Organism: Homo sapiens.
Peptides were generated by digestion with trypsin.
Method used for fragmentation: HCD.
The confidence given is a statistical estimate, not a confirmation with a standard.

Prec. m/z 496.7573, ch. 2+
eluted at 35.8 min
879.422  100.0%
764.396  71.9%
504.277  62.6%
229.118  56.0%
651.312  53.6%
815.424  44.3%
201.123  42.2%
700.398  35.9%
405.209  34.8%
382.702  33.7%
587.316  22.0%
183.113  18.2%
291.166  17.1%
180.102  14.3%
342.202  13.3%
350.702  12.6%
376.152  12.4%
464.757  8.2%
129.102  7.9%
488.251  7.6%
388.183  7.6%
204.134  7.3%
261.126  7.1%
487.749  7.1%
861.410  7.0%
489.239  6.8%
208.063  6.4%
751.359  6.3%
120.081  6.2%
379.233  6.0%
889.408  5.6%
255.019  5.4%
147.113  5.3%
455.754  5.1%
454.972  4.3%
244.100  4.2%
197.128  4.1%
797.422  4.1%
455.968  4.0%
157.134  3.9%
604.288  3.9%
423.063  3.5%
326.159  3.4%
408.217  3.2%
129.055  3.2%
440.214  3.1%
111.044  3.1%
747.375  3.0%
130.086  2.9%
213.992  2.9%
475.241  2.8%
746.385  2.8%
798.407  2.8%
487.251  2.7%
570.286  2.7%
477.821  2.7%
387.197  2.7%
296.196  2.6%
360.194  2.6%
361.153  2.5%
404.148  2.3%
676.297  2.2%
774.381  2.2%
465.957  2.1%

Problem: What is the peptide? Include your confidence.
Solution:
1. IDLM(+15.99)VNSGK (confidence 0.99)

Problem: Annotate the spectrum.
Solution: y1-H2O (129.102), y1-NH3 (130.086), y1 (147.113), a2 (201.123), y2 (204.134), b2 (229.118), internal LM(+15.99) (261.126), y3 (291.166), y6^2+ (326.159), b3 (342.202), y7-CH4SO^2+ (350.702), internal LM(+15.99)V (360.194), internal M(+15.99)VN (361.153), internal DLM(+15.99) (376.152), y7^2+ (382.702), y4-H2O (387.197), y4-NH3 (388.183), y4 (405.209), y8-CH4SO^2+ (408.217), y8^2+ (440.214), prec-CH4SO^2+ (464.757), y5-NH3 (487.251), prec-H2O^2+ (487.749), prec-H2O^2+ isotope (488.251), b4 (489.239), y5 (504.277), y6-CH4SO (587.316), y6 (651.312), y7-CH4SO (700.398), y7-H2O (746.385), y7-NH3 (747.375), y7 (764.396), y8-CH4SO (815.424), y8-H2O (861.410), y8 (879.422)